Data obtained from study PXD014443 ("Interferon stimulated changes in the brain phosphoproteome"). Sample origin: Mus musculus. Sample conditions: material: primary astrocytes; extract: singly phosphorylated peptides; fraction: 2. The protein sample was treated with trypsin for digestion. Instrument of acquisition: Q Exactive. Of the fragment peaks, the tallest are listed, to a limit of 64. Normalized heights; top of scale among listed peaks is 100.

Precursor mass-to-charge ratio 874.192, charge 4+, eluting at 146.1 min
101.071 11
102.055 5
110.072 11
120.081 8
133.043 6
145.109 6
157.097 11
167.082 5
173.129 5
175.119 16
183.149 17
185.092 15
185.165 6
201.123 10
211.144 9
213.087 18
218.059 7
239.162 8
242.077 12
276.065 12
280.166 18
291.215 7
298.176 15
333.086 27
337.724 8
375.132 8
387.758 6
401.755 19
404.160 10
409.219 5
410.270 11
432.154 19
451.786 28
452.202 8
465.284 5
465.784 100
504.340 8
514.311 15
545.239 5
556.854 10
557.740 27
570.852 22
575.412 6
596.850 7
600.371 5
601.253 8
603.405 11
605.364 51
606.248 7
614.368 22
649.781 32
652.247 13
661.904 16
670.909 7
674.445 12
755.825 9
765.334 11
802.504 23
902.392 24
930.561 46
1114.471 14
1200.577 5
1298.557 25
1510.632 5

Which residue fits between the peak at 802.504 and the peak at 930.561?
The residue mass of glutamine (Q) is 128.059, which matches the gap of 128.057.

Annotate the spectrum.
y1 +R (175.12), y3 +SF (409.22), y4 +Y(ph) (652.25), y5 +L (765.33), y6 +H (902.39), y8 +PD (1114.47), y8++ (557.74), y9++ +S (601.25), y10 +P (1298.56), y10++ (649.78), y12 +PD (1510.63), y12++ (755.83), b2 +(itraq4)-SK(itraq4) (504.34), b3 +V (603.41), b4 +A (674.45), b4++ (337.72), b5 +Q (802.50), b5++ (401.76), b6 +Q (930.56), b6++ (465.78), b7++ +P (514.31), b8++ +L (570.85), b9++ +S (614.37), b10++ +L (670.91), b9-H2O++ (605.36), b10-H2O++ (661.90), a3 (575.41), int. VG (157.10), int. PS-H2O (167.08), int. LS-CO (173.13), int. PL-CO (183.15), int. PS (185.09), int. LS (201.12), int. PL (211.14), int. PD (213.09), int. GC(cam) (218.06), int. C(cam)D (276.07), int. PLS-H2O (280.17), int. PLS (298.18), int. GC(cam)D (333.09), int. C(cam)DV (375.13), int. VGC(cam)D (432.15), immonium Q (101.07), immonium H (110.07), immonium F (120.08), immonium C(cam) (133.04), intact tag (145.11)

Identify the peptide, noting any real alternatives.
(itraq4)-SK(itraq4)VAQQPLSLVGC(cam)DVLPDPSPDHLY(ph)SFR
Confidence in the match: 0.99

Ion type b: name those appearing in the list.
b2, b3, b4, b5, b6, b7, b8, b9 and b10.